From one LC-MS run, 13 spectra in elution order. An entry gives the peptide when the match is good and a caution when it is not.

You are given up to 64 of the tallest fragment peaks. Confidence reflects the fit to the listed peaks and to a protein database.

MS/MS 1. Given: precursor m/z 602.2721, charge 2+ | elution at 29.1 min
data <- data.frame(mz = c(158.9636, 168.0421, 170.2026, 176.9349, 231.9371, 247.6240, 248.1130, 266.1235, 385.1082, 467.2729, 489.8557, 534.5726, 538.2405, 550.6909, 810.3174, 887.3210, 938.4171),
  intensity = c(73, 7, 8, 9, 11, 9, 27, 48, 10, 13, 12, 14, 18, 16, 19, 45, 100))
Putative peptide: GAHPSGGADDVAK and a sodium ion in place of a proton (+21.982 Da), position not fixed by the fragments
Conf.: tentative, 40%
Measured neutral mass: 1202.530 Da
Annotation: 938.4171 (y10); 538.2405 (y11^2); 266.1235 (b3); 887.3210 (b10); 248.1130 (b3-H2O)

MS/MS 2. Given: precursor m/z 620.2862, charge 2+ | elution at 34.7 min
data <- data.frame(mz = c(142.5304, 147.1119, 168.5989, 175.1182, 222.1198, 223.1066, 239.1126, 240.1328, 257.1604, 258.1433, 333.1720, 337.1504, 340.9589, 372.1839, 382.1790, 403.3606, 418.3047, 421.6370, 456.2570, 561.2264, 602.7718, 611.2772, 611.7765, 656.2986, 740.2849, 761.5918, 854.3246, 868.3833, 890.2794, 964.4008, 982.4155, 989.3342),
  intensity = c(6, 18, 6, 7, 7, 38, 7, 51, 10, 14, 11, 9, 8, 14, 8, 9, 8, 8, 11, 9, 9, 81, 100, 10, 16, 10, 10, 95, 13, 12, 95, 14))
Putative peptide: EKNPDMVAGEK with a sodium ion in place of a proton (+21.982 Da); the site is not settled
Conf.: good, 90%
Source protein: Eukaryotic translation initiation factor 2 subunit 2 (Eif2s2, A6KI11)
Location: 189-199
Measured neutral mass: 1238.558 Da
Annotation: 147.1119 (y1); 333.1720 (y3); 868.3833 (y8); 982.4155 (y9); 258.1433 (b2); 372.1839 (b3); 964.4008 (b9); 240.1328 (b2-H2O); 611.2772 (precursor-H2O^2); 611.7765 (precursor-NH3^2)

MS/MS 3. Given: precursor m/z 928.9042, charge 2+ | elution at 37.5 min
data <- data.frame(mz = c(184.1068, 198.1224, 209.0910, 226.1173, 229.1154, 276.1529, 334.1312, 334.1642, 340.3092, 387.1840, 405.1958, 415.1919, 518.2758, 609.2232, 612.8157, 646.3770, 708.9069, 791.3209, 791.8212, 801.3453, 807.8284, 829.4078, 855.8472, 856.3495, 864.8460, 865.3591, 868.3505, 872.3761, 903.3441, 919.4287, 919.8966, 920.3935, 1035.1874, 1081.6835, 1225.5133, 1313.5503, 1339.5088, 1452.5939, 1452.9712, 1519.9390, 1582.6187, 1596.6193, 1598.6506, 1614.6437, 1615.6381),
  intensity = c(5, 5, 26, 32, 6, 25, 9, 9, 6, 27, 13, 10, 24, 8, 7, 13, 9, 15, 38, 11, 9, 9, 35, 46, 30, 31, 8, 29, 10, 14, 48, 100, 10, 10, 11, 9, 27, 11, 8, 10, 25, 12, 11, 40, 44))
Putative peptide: NKGDEEEEEEKLEEK + a sodium ion in place of a proton (+21.982 Da) (site open)
Conf.: good, 90%
Source protein: Calnexin (Canx, P35565)
Location: 536-550
Measured neutral mass: 1855.794 Da
Annotation: 276.1529 (y2); 405.1958 (y3); 518.2758 (y4); 646.3770 (y5); 1313.5503 (y10); 1614.6437 (y13); 807.8284 (y13^2); 415.1919 (b4); 1339.5088 (b11); 1452.5939 (b12); 791.3209 (b13^2); 855.8472 (b14^2); 387.1840 (y3-H2O); 1596.6193 (y13-H2O); 226.1173 (b2-NH3); 919.8966 (precursor-H2O^2); 920.3935 (precursor-NH3^2); 856.3495 (b14^2 M+1); 1615.6381 (y13 M+1)

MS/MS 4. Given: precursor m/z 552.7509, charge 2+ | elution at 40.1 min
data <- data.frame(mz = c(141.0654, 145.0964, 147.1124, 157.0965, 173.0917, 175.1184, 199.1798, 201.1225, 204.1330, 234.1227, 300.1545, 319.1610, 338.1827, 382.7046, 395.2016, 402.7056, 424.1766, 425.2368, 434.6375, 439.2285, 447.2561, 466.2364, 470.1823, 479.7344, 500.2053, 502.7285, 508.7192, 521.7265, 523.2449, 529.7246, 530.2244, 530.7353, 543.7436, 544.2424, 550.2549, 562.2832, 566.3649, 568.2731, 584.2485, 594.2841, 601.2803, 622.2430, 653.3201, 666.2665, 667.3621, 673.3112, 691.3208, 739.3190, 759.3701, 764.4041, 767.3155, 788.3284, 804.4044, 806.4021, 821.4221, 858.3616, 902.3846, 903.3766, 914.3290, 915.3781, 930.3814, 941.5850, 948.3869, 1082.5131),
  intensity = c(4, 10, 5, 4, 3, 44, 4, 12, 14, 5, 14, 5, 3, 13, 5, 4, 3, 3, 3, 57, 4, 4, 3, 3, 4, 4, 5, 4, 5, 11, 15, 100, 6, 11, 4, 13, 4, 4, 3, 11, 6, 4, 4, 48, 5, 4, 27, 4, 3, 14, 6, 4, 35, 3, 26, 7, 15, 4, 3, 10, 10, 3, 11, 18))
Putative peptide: TAQEVDTYR and a sodium ion in place of a proton (+21.982 Da), position not fixed by the fragments
Conf.: good, 90%
Source protein: Probable ATP-dependent RNA helicase DDX5 (Ddx5, A0A8I6G4Y3)
Location: 71-79
Measured neutral mass: 1103.487 Da
Annotation: 175.1184 (y1); 338.1827 (y2); 439.2285 (y3); 653.3201 (y5); 173.0917 (b2); 666.2665 (b6); 767.3155 (b7); 930.3814 (b8); 915.3781 (y7-NH3); 145.0964 (a2); 739.3190 (a7); 902.3846 (a8); 543.7436 (precursor-H2O^2); 544.2424 (precursor-NH3^2)

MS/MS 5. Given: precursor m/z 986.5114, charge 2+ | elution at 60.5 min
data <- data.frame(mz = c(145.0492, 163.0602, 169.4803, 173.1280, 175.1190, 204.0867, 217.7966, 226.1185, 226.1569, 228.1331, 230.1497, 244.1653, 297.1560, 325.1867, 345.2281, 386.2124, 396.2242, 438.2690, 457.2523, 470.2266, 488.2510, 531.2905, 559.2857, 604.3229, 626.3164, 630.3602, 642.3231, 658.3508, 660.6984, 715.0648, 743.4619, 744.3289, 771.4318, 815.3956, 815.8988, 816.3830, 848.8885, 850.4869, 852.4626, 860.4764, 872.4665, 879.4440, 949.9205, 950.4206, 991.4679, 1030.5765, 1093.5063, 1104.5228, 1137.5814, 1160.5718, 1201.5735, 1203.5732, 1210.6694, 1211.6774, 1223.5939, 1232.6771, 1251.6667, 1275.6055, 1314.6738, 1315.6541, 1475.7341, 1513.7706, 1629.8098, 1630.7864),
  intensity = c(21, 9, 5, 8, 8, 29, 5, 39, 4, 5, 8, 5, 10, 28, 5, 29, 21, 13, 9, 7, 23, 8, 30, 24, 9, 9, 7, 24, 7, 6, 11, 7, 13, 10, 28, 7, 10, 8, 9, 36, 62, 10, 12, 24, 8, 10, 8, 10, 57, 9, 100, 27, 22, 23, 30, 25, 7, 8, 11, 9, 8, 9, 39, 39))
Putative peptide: APQVYVLPPPEEEM(+15.99)TKK
Conf.: speculative, 30%
Could also be: APQVYVLPP(+15.99)PEEEMTKK (speculative, 5%)
Measured neutral mass: 1971.008 Da
Annotation (first sequence): 1104.5228 (y9); 1201.5735 (y10); 1314.6738 (y11); 297.1560 (b3); 396.2242 (b4); 559.2857 (b5); 658.3508 (b6); 771.4318 (b7); 1137.5814 (y10-CH4SO); 850.4869 (b8-H2O); 531.2905 (a5); 630.3602 (a6); 325.1867 (int(PQV)); 488.2510 (int(PQVY))

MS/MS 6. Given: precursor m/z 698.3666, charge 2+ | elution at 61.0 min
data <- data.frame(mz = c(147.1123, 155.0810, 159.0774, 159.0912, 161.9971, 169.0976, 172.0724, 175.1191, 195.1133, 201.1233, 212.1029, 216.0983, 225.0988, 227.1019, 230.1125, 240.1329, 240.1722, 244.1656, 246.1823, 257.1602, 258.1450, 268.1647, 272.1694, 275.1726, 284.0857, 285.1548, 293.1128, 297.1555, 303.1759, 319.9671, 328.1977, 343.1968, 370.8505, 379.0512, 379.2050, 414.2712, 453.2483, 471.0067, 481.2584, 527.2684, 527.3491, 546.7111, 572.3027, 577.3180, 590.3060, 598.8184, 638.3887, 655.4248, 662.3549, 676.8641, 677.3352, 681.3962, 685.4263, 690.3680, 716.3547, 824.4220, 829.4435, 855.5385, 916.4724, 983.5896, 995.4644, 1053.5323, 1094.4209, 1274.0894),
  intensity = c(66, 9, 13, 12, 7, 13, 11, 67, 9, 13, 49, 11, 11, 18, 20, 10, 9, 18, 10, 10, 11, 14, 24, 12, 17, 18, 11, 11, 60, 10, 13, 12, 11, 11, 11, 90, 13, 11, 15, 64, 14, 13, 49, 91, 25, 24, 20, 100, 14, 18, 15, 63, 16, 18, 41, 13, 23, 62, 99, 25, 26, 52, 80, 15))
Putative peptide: (+43.01)-SVIHSLGSPEAQK
Conf.: good, 85%
Mods: carbamylation on the N-terminus
Chemical formula: C59H98N18O21
Source protein: Paternally-expressed gene 3 protein (Peg3, A0A8I5Y6D0)
Location: 748-760
Measured neutral mass: 1394.719 Da
Annotation: 147.1123 (y1); 275.1726 (y2); 572.3027 (y5); 716.3547 (y7); 829.4435 (y8); 916.4724 (y9); 1053.5323 (y10); 527.2684 (y10^2); 230.1125 (b2); 343.1968 (b3); 824.4220 (b8); 257.1602 (y2-H2O); 258.1450 (y2-NH3); 328.1977 (y3-H2O); 212.1029 (b2-H2O); 662.3549 (b6-H2O)

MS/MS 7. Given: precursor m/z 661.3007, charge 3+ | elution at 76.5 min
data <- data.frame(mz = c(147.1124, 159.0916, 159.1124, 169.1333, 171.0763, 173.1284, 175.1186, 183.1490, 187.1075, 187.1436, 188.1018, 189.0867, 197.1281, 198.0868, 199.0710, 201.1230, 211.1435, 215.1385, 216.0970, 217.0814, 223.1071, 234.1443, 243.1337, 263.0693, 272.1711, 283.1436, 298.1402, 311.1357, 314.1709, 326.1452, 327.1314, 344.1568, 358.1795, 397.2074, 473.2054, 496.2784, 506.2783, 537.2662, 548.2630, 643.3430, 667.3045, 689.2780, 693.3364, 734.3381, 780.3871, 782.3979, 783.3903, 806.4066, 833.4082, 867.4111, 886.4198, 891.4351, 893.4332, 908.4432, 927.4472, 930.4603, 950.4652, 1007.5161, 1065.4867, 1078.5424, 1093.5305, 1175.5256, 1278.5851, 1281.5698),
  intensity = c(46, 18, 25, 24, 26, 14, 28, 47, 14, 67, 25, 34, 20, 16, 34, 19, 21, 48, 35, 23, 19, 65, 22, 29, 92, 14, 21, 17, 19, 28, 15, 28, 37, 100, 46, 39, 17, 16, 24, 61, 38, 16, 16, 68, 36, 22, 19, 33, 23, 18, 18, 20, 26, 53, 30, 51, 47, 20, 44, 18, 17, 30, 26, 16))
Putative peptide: SEYCLPLGGYDYNPHPR with an M+1 precursor
Conf.: good, 85%
Mods: none
Chemical formula: C89H125N23O27S
Source protein: Synaptopodin-2 (Synpo2, D4A702)
Location: 1240-1256
Measured neutral mass: 1980.880 Da (M+1 peak)
Annotation: 175.1186 (y1); 272.1711 (y2); 506.2783 (y4); 783.3903 (y6); 1175.5256 (y10); 693.3364 (y12^2); 217.0814 (b2); 199.0710 (b2-H2O); 1065.4867 (b10-H2O); 189.0867 (a2)

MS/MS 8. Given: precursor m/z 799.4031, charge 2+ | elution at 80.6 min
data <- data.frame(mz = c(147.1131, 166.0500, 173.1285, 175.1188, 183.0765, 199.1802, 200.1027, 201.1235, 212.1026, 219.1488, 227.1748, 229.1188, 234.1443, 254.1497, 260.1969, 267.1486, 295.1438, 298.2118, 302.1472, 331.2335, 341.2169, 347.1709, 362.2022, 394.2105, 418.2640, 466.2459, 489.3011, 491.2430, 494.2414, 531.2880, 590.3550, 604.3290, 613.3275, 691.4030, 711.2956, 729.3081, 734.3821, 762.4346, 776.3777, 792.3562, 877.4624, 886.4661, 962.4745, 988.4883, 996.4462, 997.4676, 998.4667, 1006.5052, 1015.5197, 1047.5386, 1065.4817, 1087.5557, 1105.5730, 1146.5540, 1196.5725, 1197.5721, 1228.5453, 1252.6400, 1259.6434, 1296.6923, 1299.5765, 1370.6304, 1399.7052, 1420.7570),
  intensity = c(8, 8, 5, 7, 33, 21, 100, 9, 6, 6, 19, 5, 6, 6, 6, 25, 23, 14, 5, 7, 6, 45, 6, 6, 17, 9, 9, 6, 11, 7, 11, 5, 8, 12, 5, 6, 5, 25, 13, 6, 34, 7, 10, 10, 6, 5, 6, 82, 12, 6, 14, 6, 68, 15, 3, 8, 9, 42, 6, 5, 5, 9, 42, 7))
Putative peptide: LIAAYCSVGDIEGASK with an M+1 precursor
Conf.: firm, 99%
Mods: none
Chemical formula: C69H113N17O24S
Source protein: Leucine-rich PPR motif-containing protein, mitochondrial (Lrpprc, Q5SGE0)
Location: 202-217
Measured neutral mass: 1596.792 Da (M+1 peak)
Annotation: 147.1131 (y1); 234.1443 (y2); 362.2022 (y4); 491.2430 (y5); 604.3290 (y6); 776.3777 (y8); 962.4745 (y10); 1065.4817 (y11); 1228.5453 (y12); 1299.5765 (y13); 1370.6304 (y14); 227.1748 (b2); 298.2118 (b3); 199.1802 (a2)

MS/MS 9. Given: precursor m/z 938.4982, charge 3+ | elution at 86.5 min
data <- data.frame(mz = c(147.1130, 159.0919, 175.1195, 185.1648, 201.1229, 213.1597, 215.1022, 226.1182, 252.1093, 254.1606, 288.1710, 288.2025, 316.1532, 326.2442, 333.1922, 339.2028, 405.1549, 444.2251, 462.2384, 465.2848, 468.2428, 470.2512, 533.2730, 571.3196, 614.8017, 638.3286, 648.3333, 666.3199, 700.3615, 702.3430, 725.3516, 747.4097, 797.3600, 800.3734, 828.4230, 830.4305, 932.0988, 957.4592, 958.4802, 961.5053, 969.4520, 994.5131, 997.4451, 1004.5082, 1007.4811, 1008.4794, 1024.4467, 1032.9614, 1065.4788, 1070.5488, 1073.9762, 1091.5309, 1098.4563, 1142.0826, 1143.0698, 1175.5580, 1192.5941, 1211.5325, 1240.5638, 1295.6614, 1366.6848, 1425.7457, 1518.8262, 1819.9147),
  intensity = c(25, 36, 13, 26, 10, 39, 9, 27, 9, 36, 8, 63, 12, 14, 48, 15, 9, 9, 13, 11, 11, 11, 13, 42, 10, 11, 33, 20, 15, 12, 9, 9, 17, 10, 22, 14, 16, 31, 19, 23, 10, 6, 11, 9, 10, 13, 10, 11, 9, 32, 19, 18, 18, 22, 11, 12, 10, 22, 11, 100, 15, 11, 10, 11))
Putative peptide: IVIFQSKPEIQ(+0.98)YAPQLEQEPADLR
Conf.: tentative, 45%
Could also be: IVIFQ(+0.98)SKPEIQYAPQLEQEPADLR (speculative, 35%); IVIFQSKPEIQYAPQLEQEPADLR with an M+1 precursor (speculative, 10%)
Measured neutral mass: 2812.473 Da
Annotation (first sequence): 175.1195 (y1); 288.2025 (y2); 571.3196 (y5); 700.3615 (y6); 828.4230 (y7); 957.4592 (y8); 1070.5488 (y9); 1295.6614 (y11); 648.3333 (y11^2); 1366.6848 (y12); 213.1597 (b2); 326.2442 (b3); 1518.8262 (b13); 185.1648 (a2); 339.2028 (int(PQL)); 468.2428 (int(PQLE)); 725.3516 (int(PQLEQE))

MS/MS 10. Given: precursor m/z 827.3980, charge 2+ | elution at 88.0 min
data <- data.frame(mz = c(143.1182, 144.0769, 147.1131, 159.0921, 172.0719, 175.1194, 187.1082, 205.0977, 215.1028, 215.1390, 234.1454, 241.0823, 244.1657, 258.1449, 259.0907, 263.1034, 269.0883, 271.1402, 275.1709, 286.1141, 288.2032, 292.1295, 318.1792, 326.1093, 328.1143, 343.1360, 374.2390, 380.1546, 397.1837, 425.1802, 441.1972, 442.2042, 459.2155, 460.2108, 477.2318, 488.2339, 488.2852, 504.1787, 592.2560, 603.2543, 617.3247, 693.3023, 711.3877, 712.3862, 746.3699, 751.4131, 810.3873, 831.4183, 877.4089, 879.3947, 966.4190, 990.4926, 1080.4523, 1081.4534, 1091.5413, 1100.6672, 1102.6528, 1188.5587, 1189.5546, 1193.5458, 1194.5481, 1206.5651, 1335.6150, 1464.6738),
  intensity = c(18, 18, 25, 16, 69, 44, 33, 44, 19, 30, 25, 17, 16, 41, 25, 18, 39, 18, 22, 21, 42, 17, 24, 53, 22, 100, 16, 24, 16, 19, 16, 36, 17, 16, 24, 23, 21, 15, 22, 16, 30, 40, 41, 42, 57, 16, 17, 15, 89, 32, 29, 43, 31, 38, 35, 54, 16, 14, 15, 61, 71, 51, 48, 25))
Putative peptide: FGIEDTLMEENVQK with an M+1 precursor
Conf.: firm, 99%
Mods: none
Chemical formula: C71H113N17O26S
Source protein: Secretagogin (Scgn, Q6R556)
Location: 48-61
Measured neutral mass: 1652.781 Da (M+1 peak)
Annotation: 147.1131 (y1); 275.1709 (y2); 374.2390 (y3); 488.2852 (y4); 617.3247 (y5); 746.3699 (y6); 877.4089 (y7); 990.4926 (y8); 1091.5413 (y9); 1206.5651 (y10); 1335.6150 (y11); 205.0977 (b2); 318.1792 (b3); 258.1449 (y2-NH3); 1188.5587 (y10-H2O); 1189.5546 (y10-NH3); 504.1787 (int(MEEN))

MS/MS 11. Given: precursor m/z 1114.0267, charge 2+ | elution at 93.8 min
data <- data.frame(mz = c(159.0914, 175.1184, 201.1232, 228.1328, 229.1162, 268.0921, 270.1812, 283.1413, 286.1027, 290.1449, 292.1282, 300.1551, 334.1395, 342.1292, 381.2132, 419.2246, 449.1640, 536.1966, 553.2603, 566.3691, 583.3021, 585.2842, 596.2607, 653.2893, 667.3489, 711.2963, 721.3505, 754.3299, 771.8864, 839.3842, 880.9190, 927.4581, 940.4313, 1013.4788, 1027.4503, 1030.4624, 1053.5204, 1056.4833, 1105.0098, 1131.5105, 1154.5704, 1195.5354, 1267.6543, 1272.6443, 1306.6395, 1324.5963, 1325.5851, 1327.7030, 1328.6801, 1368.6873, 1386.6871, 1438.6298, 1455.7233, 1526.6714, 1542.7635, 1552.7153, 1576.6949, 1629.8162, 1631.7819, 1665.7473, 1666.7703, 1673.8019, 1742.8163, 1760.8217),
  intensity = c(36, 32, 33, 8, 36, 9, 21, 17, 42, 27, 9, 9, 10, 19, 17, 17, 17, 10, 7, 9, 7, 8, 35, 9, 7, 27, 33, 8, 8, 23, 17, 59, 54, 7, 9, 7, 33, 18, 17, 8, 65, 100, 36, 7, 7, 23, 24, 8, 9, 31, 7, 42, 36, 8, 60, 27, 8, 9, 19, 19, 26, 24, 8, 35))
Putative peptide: GLVYQNLNEPASWTFTDDR with an M+1 precursor
Conf.: firm, 98%
Mods: none
Chemical formula: C99H144N26O33
Measured neutral mass: 2226.039 Da (M+1 peak)
Annotation: 175.1184 (y1); 290.1449 (y2); 653.2893 (y5); 754.3299 (y6); 940.4313 (y7); 1027.4503 (y8); 1195.5354 (y10); 1324.5963 (y11); 1438.6298 (y12); 1665.7473 (y14); 270.1812 (b3); 711.2963 (y12-NH3^2); 1105.0098 (precursor-NH3^2); 159.0914 (imm W)

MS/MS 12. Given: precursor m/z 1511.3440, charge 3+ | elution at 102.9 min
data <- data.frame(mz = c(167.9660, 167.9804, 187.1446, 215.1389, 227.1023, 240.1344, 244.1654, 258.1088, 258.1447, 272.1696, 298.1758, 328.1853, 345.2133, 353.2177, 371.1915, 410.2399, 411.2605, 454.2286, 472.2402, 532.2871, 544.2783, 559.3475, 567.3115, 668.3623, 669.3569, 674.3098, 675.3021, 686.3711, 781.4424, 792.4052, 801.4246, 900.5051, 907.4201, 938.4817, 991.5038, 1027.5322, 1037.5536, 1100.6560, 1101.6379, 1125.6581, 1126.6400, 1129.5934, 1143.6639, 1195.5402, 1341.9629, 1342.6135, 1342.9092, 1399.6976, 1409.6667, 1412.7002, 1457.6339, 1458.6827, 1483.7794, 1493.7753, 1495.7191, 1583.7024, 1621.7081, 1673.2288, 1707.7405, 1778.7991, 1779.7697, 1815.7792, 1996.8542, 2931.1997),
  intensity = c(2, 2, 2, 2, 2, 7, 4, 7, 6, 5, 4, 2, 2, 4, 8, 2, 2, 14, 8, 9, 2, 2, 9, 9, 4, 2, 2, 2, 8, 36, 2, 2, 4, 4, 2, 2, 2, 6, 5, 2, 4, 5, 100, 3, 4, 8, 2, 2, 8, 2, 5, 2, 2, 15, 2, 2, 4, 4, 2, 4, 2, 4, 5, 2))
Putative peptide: GVTIGIMDDGIDYLHPDLAYN(+0.98)YNSDASYDFSSNDPYPYPR
Conf.: speculative, 35%
Could also be: GVTIGIMDDGIDYLHPDLAYNYN(+0.98)SDASYDFSSNDPYPYPR (speculative, 30%); GVTIGIMDDGIDYLHPDLAYNYNSDASYDFSSNDPYPYPR with an M+1 precursor (speculative, 25%)
Source protein: Neuroendocrine convertase 2 (Pcsk2, P28841)
Location: 159-198
Measured neutral mass: 4531.010 Da
Annotation (first sequence): 272.1696 (y2); 532.2871 (y4); 792.4052 (y6); 907.4201 (y7); 1195.5402 (y10); 1342.6135 (y11); 1457.6339 (y12); 1707.7405 (y14); 1778.7991 (y15); 1673.2288 (y28^2); 1815.7792 (y31^2); 258.1447 (b3); 240.1344 (b3-H2O); 353.2177 (b4-H2O); 410.2399 (b5-H2O); 675.3021 (int(PDLAYN(+0.98)))

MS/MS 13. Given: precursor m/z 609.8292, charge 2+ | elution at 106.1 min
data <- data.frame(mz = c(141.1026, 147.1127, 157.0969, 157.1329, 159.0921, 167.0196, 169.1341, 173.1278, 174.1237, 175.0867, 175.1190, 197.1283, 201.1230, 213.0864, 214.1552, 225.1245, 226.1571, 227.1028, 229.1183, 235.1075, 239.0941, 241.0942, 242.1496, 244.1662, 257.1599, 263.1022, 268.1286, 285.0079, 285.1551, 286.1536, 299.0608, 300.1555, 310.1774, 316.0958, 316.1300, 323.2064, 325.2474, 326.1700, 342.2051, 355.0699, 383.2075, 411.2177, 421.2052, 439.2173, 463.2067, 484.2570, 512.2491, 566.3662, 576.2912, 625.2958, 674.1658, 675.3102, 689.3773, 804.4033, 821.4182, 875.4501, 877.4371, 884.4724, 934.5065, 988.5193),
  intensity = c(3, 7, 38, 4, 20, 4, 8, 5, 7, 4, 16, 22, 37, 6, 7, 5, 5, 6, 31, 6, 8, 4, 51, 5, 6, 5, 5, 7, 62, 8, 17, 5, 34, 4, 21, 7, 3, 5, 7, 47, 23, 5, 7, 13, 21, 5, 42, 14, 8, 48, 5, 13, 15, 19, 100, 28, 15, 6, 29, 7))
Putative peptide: DLLADLIGCQR with an M+2 precursor
Conf.: good, 90%
Mods: none
Chemical formula: C51H89N15O17S
Measured neutral mass: 1217.644 Da (M+2 peak)
Annotation: 175.1190 (y1); 463.2067 (y4); 576.2912 (y5); 689.3773 (y6); 804.4033 (y7); 875.4501 (y8); 988.5193 (y9); 229.1183 (b2); 342.2051 (b3); 286.1536 (y2-NH3); 201.1230 (a2); 300.1555 (int(LAD))

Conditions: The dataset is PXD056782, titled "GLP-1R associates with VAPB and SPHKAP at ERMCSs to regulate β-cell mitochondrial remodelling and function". Organism(s): Rattus norvegicus. Recorded for this sample: material: beta cell line (insulinoma cells); extract: anti-FLAG co-immunoprecipitate, on-bead tryptic digest. Proteolysis was carried out with trypsin. Which instrument and fragmentation? Q Exactive and HCD.